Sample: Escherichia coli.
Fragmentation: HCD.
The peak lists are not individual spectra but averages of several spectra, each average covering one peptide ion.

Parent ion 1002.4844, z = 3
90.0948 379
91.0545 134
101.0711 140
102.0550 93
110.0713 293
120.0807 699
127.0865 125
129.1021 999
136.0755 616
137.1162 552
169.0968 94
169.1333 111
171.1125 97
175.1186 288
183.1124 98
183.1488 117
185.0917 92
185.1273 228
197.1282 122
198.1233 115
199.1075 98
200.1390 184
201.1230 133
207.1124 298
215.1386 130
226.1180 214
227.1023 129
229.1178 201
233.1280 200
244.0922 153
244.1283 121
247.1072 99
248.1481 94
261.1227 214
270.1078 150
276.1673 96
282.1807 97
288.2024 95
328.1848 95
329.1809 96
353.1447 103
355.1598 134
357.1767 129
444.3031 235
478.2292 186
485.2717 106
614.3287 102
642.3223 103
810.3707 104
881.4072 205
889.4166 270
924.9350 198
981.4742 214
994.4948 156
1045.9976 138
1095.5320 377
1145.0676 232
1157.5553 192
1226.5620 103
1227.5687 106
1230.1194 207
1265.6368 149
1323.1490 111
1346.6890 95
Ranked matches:
- KAEQWATGLKY[Nitro]DANNIYLAANYGETR 0.90
PTMs: nitration on Y11
Molecular formula: C132H197N37O44
Bond coverage: 8 of 25
Species: Escherichia coli
Ion assignments:
101.0711,Q immonium
102.0550,E immonium
136.0755,Y immonium
175.1186,y1
183.1124,b2-NH3
200.1390,b2
276.1673,y2
329.1809,b3
810.3707,y7
881.4072,y8
994.4948,y9
1157.5553,y10